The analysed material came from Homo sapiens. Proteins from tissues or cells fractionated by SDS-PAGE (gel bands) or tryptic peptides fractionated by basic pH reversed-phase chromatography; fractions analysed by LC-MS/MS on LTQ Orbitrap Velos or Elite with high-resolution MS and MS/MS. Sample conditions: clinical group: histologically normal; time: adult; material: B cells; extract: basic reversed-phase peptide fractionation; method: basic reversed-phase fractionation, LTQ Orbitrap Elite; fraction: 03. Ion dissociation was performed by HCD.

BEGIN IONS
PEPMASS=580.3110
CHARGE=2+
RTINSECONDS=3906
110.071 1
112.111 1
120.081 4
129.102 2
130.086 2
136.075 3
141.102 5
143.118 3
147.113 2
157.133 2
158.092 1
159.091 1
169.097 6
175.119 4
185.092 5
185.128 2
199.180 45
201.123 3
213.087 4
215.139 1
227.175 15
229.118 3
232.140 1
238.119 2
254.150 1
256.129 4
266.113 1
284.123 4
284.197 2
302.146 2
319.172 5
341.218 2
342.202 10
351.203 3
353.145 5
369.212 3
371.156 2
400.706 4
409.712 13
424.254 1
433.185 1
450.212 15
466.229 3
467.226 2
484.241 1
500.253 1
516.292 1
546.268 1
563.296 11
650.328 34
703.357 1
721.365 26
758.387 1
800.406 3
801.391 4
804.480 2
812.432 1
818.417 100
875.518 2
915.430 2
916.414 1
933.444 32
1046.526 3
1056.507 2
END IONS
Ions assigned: 175.12 [y1 +R] | 232.14 [y2 +G] | 319.17 [y3 +S] | 450.21 [y4 +M] | 563.30 [y5 +I] | 650.33 [y6 +S] | 721.37 [y7 +A] | 818.42 [y8 +P] | 409.71 [y8^2+] | 933.44 [y9 +D] | 467.23 [y9^2+] | 1046.53 [y10 +L] | 227.18 [b2 +LL] | 342.20 [b3 +D] | 158.09 [y1-17] | 302.15 [y3-17] | 433.19 [y4-17] | 546.27 [y5-17] | 703.36 [y7-18] | 800.41 [y8-18] | 801.39 [y8-17] | 400.71 [y8-18^2+] | 915.43 [y9-18] | 916.41 [y9-17] | 199.18 [a2] | 141.10 [int(PA-28)] | 169.10 [int(PA)] | 185.09 [int(DP-28)] | 201.12 [int(SI)] | 213.09 [int(DP)] | 229.12 [int(LD)] | 238.12 [int(PAS-18)] | 256.13 [int(PAS)] | 284.12 [int(DPA)] | 369.21 [int(PASI)] | 371.16 [int(DPAS)] | 500.25 [int(PASIM)]
Potential peptides: {"LLDPASIMSGR": 0.99}
PTMs: none | Error: +0.6 ppm | Share of listed intensity explained: 88% | Backbone bonds with an ion: 10 of 10 | Observed mass: 1158.607 Da | Order not fixed by the main ion series: none